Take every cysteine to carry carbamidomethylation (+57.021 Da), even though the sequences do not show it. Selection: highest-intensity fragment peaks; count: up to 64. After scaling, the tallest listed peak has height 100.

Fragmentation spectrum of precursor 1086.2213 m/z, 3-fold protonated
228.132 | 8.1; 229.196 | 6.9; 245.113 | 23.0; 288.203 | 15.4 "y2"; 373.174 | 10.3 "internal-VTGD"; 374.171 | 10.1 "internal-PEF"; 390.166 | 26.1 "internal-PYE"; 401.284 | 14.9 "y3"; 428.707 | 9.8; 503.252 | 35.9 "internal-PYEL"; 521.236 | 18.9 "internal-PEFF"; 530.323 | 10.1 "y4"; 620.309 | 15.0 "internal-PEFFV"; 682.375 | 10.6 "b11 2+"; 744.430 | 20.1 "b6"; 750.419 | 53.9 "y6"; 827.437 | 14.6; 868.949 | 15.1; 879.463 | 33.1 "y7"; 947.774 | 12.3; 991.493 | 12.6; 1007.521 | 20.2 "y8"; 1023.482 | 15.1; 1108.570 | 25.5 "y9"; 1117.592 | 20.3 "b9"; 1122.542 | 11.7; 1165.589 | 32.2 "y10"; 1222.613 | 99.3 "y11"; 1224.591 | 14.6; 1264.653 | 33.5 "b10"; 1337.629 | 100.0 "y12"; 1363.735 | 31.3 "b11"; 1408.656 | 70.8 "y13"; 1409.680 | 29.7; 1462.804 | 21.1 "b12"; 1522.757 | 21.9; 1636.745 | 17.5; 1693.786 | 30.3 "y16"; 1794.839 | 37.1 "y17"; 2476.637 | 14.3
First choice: LKPYELPEFFVVTGDLADGGTQEGYEIIR (prob. 99%)
Molecular formula: C150H226N34O47 | Organism: Anaerostipes caccae | Observed mass: 3255.642 Da | Order not fixed by the main ion series: L1-L6, P7-F9, G14-L16, G24-Y25, I28-R29

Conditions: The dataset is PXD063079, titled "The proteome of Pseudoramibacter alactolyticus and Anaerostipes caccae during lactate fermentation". Species in the dataset: Anaerostipes caccae and Pseudoramibacter alactolyticus. The sample: material: cells; time: mid-exponential phase. Peptides were generated by digestion with trypsin. Fragmentation was carried out by HCD, with Q Exactive as the instrument.